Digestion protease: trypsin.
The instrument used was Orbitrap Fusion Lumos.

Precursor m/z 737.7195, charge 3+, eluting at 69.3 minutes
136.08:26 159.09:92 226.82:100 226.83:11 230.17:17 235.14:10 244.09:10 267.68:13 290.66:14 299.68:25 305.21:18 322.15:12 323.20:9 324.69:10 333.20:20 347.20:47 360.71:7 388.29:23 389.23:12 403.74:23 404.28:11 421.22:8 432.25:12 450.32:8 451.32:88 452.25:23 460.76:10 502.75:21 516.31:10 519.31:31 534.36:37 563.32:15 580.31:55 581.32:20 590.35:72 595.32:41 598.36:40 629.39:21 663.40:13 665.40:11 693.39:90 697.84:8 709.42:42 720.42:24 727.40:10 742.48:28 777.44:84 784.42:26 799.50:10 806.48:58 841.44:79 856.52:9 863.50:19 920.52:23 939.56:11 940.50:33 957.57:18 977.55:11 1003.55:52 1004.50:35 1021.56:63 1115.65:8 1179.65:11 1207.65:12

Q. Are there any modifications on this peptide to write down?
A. Yes. What should be reported: a TMTpro tag on the N-terminus, oxidation on M1, oxidation on M13 and a TMTpro tag on K14.

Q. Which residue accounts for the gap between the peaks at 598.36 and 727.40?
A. The gap equals 129.04 and corresponds to glutamate (E), which has a residue mass of 129.04.

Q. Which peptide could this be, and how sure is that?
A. (+304.21)-M(+15.99)QLIGGTWYGGEM(+15.99)K(+304.21) (confidence 99%)

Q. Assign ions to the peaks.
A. y1 (451.32) | y2 (598.36) | y2²⁺ (299.68) | y3 (727.40) | y4 (784.42) | y5 (841.44) | y5²⁺ (421.22) | y6 (1004.50) | y6²⁺ (502.75) | b1 (452.25) | b2 (580.31) | b3 (693.39) | b4 (806.48) | b5 (863.50) | b6 (920.52) | b7 (1021.56) | b8 (1207.65) | y2-CH4SO (534.36) | y2-CH4SO²⁺ (267.68) | y3-CH4SO (663.40) | y4-CH4SO (720.42) | y5-CH4SO (777.44) | y5-CH4SO²⁺ (389.23) | y6-CH4SO (940.50) | b2-CH4SO (516.31) | b3-CH4SO (629.39) | b4-CH4SO (742.48) | b5-CH4SO (799.50) | b6-CH4SO (856.52) | b7-CH4SO (957.57) | b7-H2O (1003.55) | a3 (665.40) | a8 (1179.65) | internal GGE (244.09) | immonium Y (136.08) | immonium W (159.09) | intact tag (305.21)

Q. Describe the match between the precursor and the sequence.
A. Calculation gives m/z 737.7193, hence an error of +0.3 ppm.

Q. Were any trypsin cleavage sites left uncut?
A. Zero missed sites.